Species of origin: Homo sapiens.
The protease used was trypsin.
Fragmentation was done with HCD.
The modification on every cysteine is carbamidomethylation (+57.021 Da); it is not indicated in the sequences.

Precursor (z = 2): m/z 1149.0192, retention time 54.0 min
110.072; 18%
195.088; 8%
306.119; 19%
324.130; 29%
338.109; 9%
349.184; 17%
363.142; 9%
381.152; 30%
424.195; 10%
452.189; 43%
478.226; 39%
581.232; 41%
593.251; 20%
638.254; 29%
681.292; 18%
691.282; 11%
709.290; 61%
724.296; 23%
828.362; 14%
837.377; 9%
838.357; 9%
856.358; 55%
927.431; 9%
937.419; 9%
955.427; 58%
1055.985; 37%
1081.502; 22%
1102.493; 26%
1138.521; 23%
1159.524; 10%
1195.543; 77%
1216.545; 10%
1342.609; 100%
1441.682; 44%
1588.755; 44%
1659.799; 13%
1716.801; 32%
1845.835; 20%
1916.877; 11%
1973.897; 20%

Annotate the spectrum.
{"110.072": "imm. H", "195.088": "internal-HG", "306.119": "b3-H2O", "324.130": "b3", "349.184": "y3", "363.142": "b4-H2O", "381.152": "b4", "424.195": "a5", "452.189": "b5", "478.226": "y4", "581.232": "b6", "593.251": "y5", "638.254": "b7", "681.292": "a8", "691.282": "b8-H2O", "709.290": "b8", "724.296": "y6", "828.362": "a9", "837.377": "y7", "838.357": "b9-H2O", "856.358": "b9", "927.431": "a10", "937.419": "b10-H2O", "955.427": "b10", "1055.985": "y20++", "1081.502": "y9", "1102.493": "b11", "1138.521": "y10", "1159.524": "b12", "1195.543": "y11", "1216.545": "b13", "1342.609": "y12", "1441.682": "y13", "1588.755": "y14", "1659.799": "y15", "1716.801": "y16", "1845.835": "y17", "1916.877": "y18", "1973.897": "y19"}

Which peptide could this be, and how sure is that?
ADHGAEGAFVFGGPFLMDESSR
Certainty: very strong, 99%

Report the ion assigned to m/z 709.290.
mz=709.290; ion=b8; description=the first 8 residues (ADHGAEGA), charge 1+

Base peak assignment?
m/z 1342.609 is identified as y12, representing the last 12 residues (FGGPFLMDESSR), charge 1+.

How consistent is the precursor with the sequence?
We calculate m/z 1149.0182, so the error is +0.9 ppm.

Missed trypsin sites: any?
None present.